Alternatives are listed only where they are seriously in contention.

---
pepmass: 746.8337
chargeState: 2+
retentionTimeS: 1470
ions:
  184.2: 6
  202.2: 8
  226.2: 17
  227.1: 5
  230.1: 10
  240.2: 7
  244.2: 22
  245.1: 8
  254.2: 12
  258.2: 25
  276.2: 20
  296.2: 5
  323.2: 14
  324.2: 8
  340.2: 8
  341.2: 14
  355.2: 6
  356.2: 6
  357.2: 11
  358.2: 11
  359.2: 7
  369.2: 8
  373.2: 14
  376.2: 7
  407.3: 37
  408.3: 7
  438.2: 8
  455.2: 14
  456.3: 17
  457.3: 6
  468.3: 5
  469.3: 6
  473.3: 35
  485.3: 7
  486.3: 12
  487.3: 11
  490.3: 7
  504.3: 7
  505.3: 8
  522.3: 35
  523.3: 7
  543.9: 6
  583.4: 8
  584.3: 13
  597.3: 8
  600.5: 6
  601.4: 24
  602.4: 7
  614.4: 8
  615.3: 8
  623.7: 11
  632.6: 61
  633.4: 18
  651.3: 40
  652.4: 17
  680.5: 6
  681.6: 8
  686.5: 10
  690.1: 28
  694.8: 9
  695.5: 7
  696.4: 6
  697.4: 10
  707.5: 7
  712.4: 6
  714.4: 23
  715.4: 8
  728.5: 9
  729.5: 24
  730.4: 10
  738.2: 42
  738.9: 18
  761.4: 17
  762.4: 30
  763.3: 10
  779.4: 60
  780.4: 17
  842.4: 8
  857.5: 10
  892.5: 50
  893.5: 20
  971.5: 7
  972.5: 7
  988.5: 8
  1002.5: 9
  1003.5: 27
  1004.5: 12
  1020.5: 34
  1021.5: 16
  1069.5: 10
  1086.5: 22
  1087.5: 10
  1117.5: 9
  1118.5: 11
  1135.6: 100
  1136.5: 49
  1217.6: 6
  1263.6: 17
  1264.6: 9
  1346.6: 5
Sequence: NDKDQIQEDMEK (very strong)
Formula: C59H97N17O26S
Intensity explained: 74%
Backbone bonds with an ion: 11 of 11
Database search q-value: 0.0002
Stretches of unproven order: none
Assignments: [(276.2, "y2"), (407.3, "y3"), (522.3, "y4"), (651.3, "y5"), (779.4, "y6"), (892.5, "y7"), (1020.5, "y8"), (1135.6, "y9"), (1263.6, "y10"), (632.6, "y10 2+"), (690.1, "y11 2+"), (230.1, "b2"), (358.2, "b3"), (473.3, "b4"), (601.4, "b5"), (714.4, "b6"), (842.4, "b7"), (971.5, "b8"), (486.3, "b8 2+"), (1086.5, "b9"), (1217.6, "b10"), (1346.6, "b11"), (258.2, "y2-H2O"), (504.3, "y4-H2O"), (505.3, "y4-NH3"), (761.4, "y6-H2O"), (762.4, "y6-NH3"), (1002.5, "y8-H2O"), (1003.5, "y8-NH3"), (1117.5, "y9-H2O"), (1118.5, "y9-NH3"), (340.2, "b3-H2O"), (341.2, "b3-NH3"), (455.2, "b4-H2O"), (456.3, "b4-NH3"), (583.4, "b5-H2O"), (584.3, "b5-NH3"), (697.4, "b6-NH3"), (1069.5, "b9-NH3"), (202.2, "a2"), (686.5, "a6"), (738.2, "parent-H2O 2+"), (408.3, "y3 isotope"), (457.3, "b4-NH3 isotope"), (523.3, "y4 isotope"), (602.4, "b5 isotope"), (652.4, "y5 isotope"), (715.4, "b6 isotope"), (763.3, "y6-NH3 isotope"), (780.4, "y6 isotope"), (893.5, "y7 isotope"), (1004.5, "y8-NH3 isotope"), (1021.5, "y8 isotope"), (1087.5, "b9 isotope"), (1136.5, "y9 isotope"), (1264.6, "y10 isotope")]

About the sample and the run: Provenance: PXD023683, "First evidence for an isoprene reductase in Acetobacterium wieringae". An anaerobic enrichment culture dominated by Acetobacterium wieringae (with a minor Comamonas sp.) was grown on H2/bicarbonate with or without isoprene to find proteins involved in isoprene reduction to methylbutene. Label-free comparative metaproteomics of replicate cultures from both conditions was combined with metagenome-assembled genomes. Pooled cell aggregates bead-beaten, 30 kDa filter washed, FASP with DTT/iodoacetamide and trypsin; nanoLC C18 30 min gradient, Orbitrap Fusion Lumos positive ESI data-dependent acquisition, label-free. The sample: organism: enrichment culture (Acetobacterium wieringae and Comamonas sp.); material: cells; medium: H2/bicarbonate minimal medium; treatment: no isoprene; time: 10 days. Digest: trypsin. How were the spectra acquired? On Orbitrap Fusion Lumos, using HCD. The fragment scans are low resolution (about ±0.5 m/z).